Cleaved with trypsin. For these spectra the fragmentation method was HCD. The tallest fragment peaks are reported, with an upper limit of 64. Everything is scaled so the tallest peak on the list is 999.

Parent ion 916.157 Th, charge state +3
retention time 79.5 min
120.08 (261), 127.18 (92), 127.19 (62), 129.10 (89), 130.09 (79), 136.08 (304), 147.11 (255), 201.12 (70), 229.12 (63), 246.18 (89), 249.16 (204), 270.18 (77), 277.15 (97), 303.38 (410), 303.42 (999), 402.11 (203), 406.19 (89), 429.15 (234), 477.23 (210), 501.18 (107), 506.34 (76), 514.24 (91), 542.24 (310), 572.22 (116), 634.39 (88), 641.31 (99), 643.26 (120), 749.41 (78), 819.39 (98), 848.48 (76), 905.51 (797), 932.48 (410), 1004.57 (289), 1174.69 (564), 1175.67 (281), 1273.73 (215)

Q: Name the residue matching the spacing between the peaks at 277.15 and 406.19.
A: Spacing 129.04 -> glutamate (E), residue mass 129.04.

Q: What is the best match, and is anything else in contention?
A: YIEAIENVPC(+57.02)GNIVGLVGVDQFLVK
Match probability: 99%

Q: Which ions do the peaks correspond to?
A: 120.08 = imm(F) | 129.10 = y1-H2O | 130.09 = y1-NH3 | 136.08 = imm(Y) | 147.11 = y1 | 246.18 = y2 | 249.16 = a2 | 270.18 = internal IVG | 277.15 = b2 | 406.19 = b3 | 429.15 = internal PC(+57.02)GN | 477.23 = b4 | 506.34 = y4 | 542.24 = internal PC(+57.02)GNI | 634.39 = y5 | 641.31 = internal PC(+57.02)GNIV | 749.41 = y6 | 848.48 = y7 | 905.51 = y8 | 932.48 = b8 | 1004.57 = y9 | 1174.69 = y11 | 1273.73 = y12

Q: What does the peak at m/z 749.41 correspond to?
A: The m/z 749.41 peak is y6, meaning the last 6 residues (DQFLVK), charge 1+.

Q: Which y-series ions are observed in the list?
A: y1, y2, y4, y5, y6, y7, y8, y9, y11 and y12.

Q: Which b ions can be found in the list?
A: b2, b3, b4 and b8.